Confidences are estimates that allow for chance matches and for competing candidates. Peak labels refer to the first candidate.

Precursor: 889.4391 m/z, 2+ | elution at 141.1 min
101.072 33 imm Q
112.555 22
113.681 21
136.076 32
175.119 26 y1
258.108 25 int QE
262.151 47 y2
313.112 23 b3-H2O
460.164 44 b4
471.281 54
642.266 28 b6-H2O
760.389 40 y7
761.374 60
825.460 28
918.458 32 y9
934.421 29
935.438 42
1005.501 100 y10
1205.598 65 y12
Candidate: DSQELSISSAGNVLDSR
Confidence: probable, 90%
Mods: none
Elemental formula: C71H120N22O31
Monoisotopic mass: 1776.8490 Da
Error: +8.2 ppm
Matched intensity: 62%
Backbone bonds with an ion: 7 of 16
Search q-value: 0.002
Protein: Uncharacterized protein (LOC112295357, A0A2K1IZW7)
Protein's organism: Physcomitrium patens
Observed mass: 1776.864 Da

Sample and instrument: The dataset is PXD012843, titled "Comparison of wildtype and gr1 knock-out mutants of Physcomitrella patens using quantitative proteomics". Sampled organism(s): Physcomitrium patens. Conditions of this sample: material: protonema; treatment: high light; time: 1 h; mixed genotypes: wild type background (plastid roGFP2 sensor line) and gr1 knockout. Digestion protease: trypsin. The spectra come from Q Exactive, and fragmentation was by HCD.